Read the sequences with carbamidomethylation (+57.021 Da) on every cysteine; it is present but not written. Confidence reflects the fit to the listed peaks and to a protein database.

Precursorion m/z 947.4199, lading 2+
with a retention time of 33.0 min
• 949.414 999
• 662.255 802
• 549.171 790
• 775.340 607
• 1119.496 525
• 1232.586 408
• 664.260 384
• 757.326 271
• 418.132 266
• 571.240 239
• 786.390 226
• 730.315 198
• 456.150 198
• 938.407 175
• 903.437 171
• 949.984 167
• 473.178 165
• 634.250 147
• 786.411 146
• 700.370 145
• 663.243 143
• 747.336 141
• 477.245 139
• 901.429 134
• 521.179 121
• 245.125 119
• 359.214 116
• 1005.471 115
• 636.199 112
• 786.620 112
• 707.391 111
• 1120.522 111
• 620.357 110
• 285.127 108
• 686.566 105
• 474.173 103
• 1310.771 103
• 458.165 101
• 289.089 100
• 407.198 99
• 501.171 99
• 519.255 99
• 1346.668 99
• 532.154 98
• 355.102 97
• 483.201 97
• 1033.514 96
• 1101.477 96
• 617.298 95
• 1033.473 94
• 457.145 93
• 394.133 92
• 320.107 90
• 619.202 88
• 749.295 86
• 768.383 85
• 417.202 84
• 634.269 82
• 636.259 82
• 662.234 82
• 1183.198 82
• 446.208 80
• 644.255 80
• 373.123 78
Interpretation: GCAEMIISMDSSQIHSK (strong, 90%)
Molecular formula: C76H128N22O28S3; Calculated monoisotopic mass: 1892.8431 Da; Precursor error: -9.4 ppm; Matched intensity: 40%; Backbone bonds with an ion: 7 of 16; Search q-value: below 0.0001; Observed mass: 1892.825 Da; Order not shown by the fragments: G1-A3, S8-M9, S11-K17
Interpreted peaks: 786.411 (y7) | 901.429 (y8) | 1119.496 (y10) | 1232.586 (y11) | 289.089 (b3) | 418.132 (b4) | 549.171 (b5) | 662.255 (b6) | 775.340 (b7) | 768.383 (y7-H2O) | 1101.477 (y10-H2O) | 644.255 (b6-H2O) | 757.326 (b7-H2O) | 521.179 (a5) | 938.407 (p-H2O^2+)

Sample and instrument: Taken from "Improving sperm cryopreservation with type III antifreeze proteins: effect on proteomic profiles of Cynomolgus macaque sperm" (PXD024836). The study asks how antifreeze protein III (AFP III) protects cynomolgus macaque sperm during cryopreservation. Sperm proteomes of three groups were compared: fresh sperm, sperm frozen-thawed without AFP III, and sperm frozen-thawed with 0.1 µg/ml AFP III. The protease here was trypsin. Instrument of acquisition: timsTOF Pro.